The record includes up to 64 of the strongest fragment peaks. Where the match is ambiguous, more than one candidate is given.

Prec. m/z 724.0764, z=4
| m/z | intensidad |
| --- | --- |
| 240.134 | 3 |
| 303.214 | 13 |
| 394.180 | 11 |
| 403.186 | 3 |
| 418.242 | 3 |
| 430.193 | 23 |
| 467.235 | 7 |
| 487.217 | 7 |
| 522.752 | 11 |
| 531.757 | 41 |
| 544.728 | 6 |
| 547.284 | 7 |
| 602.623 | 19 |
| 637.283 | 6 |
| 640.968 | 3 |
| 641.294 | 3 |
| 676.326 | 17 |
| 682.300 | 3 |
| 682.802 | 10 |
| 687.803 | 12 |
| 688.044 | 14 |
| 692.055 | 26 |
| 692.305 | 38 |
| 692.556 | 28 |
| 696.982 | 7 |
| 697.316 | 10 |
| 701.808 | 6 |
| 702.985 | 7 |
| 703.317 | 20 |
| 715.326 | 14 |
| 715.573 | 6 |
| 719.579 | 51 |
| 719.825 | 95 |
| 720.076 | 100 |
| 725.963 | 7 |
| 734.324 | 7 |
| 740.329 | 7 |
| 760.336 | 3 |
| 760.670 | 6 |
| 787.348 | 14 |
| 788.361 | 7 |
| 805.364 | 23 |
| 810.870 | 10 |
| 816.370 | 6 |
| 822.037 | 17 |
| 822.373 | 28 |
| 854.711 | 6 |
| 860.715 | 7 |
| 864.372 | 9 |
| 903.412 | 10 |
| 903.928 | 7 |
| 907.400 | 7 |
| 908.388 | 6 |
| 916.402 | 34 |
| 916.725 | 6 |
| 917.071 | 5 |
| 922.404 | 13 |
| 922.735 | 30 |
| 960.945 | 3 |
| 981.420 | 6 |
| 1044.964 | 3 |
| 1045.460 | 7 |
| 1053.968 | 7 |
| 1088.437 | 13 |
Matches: {"KGEDGKGN[Deamidated]GEDGKEKGEDEKEEEDRK": "90%"}
Modified residues: deamidation on N8 | Formula: C114H185N35O53 | Calculated mass: 2892.2857 Da | Matched intensity: 82% | Protein match: High mobility group nucleosome-binding domain-containing protein 5 (HMGN5, P82970) | Order taken from the database: G2-D4, G7-N8, G9-E10, G12-K13, G16-D18, R25-K26
Peak assignments:
- 303.214: y2+
- 418.242: y3+
- 547.284: y4+
- 676.326: y5+
- 805.364: y6+
- 403.186: y6++
- 467.235: y7++
- 531.757: y8++
- 682.300: y11++
- 810.870: y13++
- 602.623: y15+++
- 960.945: y16++
- 640.968: y16+++
- 1053.968: y18++
- 702.985: y18+++
- 760.336: y20+++
- 822.037: y22+++
- 922.404: y25+++
- 692.055: y25++++
- 430.193: b4+
- 487.217: b5+
- 787.348: b8+
- 394.180: b8++
- 1088.437: b11+
- 544.728: b11++
- 637.283: b13++
- 701.808: b14++
- 916.402: b18++
- 1044.964: b20++
- 696.982: b20+++
- 864.372: b24+++
- 522.752: y8-H2O++
- 907.400: b18-H2O++
- 719.579: precursor-H2O++++
- 719.825: precursor-NH3++++
- 692.305: y25++++ iso1
- 692.556: y25++++ iso2
- 697.316: b20+++ iso1
- 720.076: precursor-NH3++++ iso1
- 760.670: y20+++ iso1
- 822.373: y22+++ iso1
- 922.735: y25+++ iso1
- 1045.460: b20++ iso1

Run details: The sample is from Homo sapiens. Recorded for this sample: material: peripheral blood mononuclear cell nuclear extract; treatment: none (nuclear proteome); extract: nuclear extract, FASP digest; method: label-free, SAX fractionation; fraction: SAX pH 3. The protein sample was treated with trypsin for digestion. Fragmented using HCD.